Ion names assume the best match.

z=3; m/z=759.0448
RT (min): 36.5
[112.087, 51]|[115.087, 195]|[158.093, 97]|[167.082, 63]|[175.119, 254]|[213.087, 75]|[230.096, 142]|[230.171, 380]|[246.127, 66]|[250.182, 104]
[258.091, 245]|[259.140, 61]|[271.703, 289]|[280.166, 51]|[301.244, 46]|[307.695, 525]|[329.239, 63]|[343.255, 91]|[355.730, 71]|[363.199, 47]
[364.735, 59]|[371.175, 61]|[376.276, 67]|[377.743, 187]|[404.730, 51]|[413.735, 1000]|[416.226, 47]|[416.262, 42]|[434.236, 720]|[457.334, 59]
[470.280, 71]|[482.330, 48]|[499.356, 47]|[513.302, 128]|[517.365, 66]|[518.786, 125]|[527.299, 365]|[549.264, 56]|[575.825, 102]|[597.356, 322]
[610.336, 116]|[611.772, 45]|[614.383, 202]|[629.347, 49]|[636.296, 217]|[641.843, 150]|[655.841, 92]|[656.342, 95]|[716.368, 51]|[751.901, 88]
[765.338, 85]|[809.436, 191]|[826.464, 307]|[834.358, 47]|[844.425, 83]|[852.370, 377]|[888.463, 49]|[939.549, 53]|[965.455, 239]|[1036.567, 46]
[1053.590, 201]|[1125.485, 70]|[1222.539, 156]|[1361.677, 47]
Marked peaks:
175.12 → y1+ +R
363.20 → y3+ +ST
434.24 → y4+ +A
549.26 → y5+ +D
636.30 → y6+ +S
765.34 → y7+ +E
852.37 → y8+ +S
965.46 → y9+ +L
1125.49 → y10+ +C(+57.02)
1222.54 → y11+ +P
611.77 → y11++
343.26 → b1+ +(+229.16)-L
499.36 → b2+ +R
250.18 → b2++
614.38 → b3+ +D
307.70 → b3++
826.46 → b5+ +PD
413.74 → b5++
939.55 → b6+ +I
470.28 → b6++
1053.59 → b7+ +N
527.30 → b7++
575.83 → b8++ +P
655.84 → b9++ +C(+57.02)
158.09 → y1-NH3+
259.14 → y2-NH3+
416.23 → y4-H2O+
834.36 → y8-H2O+
482.33 → b2-NH3+
597.36 → b3-NH3+
809.44 → b5-NH3+
404.73 → b5-H2O++
1036.57 → b7-NH3+
518.79 → b7-NH3++
213.09 → int(DP)
230.10 → int(PC(+57.02)-CO)
258.09 → int(PC(+57.02))
371.18 → int(PC(+57.02)L)
112.09 → imm(R-NH3)
230.17 → cleaved tag
656.34 → b9++ iso1
Putative peptide: (+229.16)-LRDPDINPC(+57.02)LSESDASTR (prob. 99%)
Calculated monoisotopic mass: 2274.1113 Da; Mass error: +0.6 ppm; Backbone bonds with an ion: 15 of 17; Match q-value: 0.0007; Protein match: Coiled-coil-helix-coiled-coil-helix domain-containing protein 7 (Chchd7, Q8K2Q5); Organism: Mus musculus; Order not shown by the fragments: P4-D5, S16-T17

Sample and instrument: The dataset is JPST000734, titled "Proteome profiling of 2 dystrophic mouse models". The sample material stems from Mus musculus. The sample: strain: C57BL/6 background; material: tibialis anterior muscle; health: mixed: healthy and Duchenne muscular dystrophy models; multiplexed genotypes: wild type, mdx, mdx52 (3 mice each); fraction: IEF fraction 25. The digesting enzyme was trypsin. Fragmentation by HCD; spectra measured on Q Exactive.